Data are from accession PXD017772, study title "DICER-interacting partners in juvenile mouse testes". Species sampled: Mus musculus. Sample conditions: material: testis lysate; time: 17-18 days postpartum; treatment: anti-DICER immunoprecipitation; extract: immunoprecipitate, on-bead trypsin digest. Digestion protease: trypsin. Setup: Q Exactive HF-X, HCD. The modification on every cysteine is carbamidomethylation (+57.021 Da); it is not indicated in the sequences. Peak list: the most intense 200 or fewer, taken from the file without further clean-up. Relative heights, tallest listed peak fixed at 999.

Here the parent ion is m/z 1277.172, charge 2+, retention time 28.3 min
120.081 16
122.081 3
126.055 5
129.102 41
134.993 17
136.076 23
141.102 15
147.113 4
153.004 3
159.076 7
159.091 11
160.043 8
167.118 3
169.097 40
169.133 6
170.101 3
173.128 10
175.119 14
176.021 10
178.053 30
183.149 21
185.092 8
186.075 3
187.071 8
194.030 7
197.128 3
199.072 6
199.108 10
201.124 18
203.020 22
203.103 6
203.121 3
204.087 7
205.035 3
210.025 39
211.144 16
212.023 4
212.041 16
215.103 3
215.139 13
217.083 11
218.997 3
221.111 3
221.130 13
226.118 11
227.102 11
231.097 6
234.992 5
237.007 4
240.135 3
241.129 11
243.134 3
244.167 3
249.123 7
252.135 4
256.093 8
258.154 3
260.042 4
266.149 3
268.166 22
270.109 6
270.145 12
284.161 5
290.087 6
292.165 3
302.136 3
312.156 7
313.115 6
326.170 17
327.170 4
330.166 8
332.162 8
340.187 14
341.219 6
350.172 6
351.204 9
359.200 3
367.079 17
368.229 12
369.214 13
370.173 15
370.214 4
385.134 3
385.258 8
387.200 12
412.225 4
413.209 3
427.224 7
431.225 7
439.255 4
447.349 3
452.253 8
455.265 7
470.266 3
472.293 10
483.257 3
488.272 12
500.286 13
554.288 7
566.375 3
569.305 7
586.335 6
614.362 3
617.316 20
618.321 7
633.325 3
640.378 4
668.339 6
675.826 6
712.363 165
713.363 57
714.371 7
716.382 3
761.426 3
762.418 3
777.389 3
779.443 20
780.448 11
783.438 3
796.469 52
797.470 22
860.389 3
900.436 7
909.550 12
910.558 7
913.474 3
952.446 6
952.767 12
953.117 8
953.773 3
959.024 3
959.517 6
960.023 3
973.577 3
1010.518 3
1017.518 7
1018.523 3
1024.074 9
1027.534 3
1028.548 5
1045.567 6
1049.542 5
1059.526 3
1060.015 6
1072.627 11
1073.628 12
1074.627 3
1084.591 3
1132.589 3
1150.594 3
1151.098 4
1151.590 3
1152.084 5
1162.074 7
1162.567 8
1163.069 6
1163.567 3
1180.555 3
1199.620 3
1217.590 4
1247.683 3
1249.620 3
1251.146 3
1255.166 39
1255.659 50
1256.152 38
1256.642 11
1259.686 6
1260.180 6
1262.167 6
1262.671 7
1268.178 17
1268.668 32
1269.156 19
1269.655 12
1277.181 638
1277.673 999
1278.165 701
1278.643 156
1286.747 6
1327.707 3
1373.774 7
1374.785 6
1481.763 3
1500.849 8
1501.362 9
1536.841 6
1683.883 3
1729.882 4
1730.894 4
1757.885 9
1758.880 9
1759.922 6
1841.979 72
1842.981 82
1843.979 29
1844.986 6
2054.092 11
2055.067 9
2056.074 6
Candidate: TRELPDGTFYSTLYLPINSPLR, probability 0.99
Share of listed intensity explained: 73%
Backbone bonds with an ion: 15 of 21
Precursor neutral mass: 2552.329 Da
Matched peaks: 1277.673 -> prec++ isotope | 1278.165 -> prec++ 2nd isotope | 1277.181 -> prec++ | 712.363 -> b6+ | 1842.981 -> y16+ isotope | 1841.979 -> y16+ | 713.363 -> b6+ isotope | 796.469 -> y7+ | 1268.668 -> prec-NH3++ | 1843.979 -> y16+ 2nd isotope | 136.076 -> Imm-Y | 797.470 -> y7+ isotope | 183.149 -> int LP-CO | 779.443 -> y7-NH3+ | 1268.178 -> prec-H2O++ | 326.170 -> int LPD | 120.081 -> Imm-F | 211.144 -> int LP | 370.173 -> b3-NH3+ | 340.187 -> int ELP | 175.119 -> y1+ | 500.286 -> b4+ | 221.130 -> int TF-CO | 215.139 -> int TL | 368.229 -> y3-NH3+ | 1073.628 -> y9+ isotope | 909.550 -> y8+ | 387.200 -> b3+ | 2054.092 -> y18+ | 780.448 -> y7-NH3+ isotope | 1072.627 -> y9+ | 241.129 -> b2-NH3+ | 472.293 -> y4+ | 1758.880 -> b15+ isotope | 1757.885 -> b15+ | 385.258 -> y3+ | 185.092 -> int SP | 159.076 -> int GT | 714.371 -> b6+ 2nd isotope | 455.265 -> y4-NH3+ | 249.123 -> int TF | 1373.774 -> y12+ | 910.558 -> y8+ isotope | 569.305 -> y5-NH3+ | 1017.518 -> b9+ | 586.335 -> y5+ | 270.109 -> int PDG | 675.826 -> b12-H2O++ | 1286.747 -> y11+ | 1536.841 -> y13+ | 1374.785 -> y12+ isotope | 1844.986 -> y16+ 3rd isotope | 1730.894 -> a15+ isotope | 1729.882 -> a15+ | 483.257 -> b4-NH3+ | 197.128 -> int TL-H2O | 1027.534 -> y18++ | 243.134 -> int EL | 258.154 -> b2+ | 359.200 -> a3+ | 1683.883 -> y14+ | 1180.555 -> b10+ | 1074.627 -> y9+ 2nd isotope | 1018.523 -> b9+ isotope